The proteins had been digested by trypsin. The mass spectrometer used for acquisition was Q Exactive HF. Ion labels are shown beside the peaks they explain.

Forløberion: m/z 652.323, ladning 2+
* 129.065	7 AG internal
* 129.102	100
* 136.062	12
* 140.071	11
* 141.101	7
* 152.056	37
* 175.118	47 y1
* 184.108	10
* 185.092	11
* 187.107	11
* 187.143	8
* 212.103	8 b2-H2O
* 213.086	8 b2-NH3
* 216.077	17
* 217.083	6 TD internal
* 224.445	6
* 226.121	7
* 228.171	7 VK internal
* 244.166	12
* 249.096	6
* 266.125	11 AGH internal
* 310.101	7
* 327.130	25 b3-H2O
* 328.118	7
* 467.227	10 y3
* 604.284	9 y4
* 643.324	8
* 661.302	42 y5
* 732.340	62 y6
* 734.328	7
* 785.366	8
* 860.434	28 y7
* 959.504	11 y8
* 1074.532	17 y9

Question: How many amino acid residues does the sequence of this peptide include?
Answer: Length: 11 residues.

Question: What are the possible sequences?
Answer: QTDVKAGHYER
Confidence in the match: almost certain, 99%

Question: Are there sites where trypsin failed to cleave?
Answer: 1 (after K5).